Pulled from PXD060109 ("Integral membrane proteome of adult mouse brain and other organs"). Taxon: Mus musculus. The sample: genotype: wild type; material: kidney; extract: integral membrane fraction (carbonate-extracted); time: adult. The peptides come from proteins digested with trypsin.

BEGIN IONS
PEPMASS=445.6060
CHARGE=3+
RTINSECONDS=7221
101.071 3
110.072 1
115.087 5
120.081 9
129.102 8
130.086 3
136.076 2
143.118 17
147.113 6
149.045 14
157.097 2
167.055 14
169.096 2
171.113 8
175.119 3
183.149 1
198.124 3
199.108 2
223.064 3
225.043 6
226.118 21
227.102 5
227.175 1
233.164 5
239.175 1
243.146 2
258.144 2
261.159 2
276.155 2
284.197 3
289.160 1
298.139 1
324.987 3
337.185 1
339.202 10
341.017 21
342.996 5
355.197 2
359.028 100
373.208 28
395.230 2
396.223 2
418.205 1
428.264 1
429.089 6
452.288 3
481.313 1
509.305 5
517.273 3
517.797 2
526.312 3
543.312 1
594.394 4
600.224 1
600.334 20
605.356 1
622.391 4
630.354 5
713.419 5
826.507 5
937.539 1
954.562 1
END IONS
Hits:
* GLIPQLIGVAPEK	50%
* GLLPQLLGVAPEK	50%
These differ only by I and L, which have the same mass.
Fragment matches under the best match: 373.208 (y3) | 600.334 (y6) | 143.118 (a2) | 339.202 (internal-IPQ) | 171.113 (b2) | 129.102 (y1-H2O) | 147.113 (y1) | 826.507 (y8) | 713.419 (y7) | 509.305 (b5) | 622.391 (b6) | 594.394 (a6) | 452.288 (internal-LIPQ) | 526.312 (y10^2+) | 130.086 (y1-NH3) | 284.197 (b3) | 101.071 (immonium Q) | 355.197 (y3-H2O) | 276.155 (y2) | 258.144 (y2-H2O) | 517.797 (y10-NH3^2+) | 481.313 (a5) | 543.312 (y5) | 298.139 (internal-APE) | 954.562 (y9) | 937.539 (y9-NH3)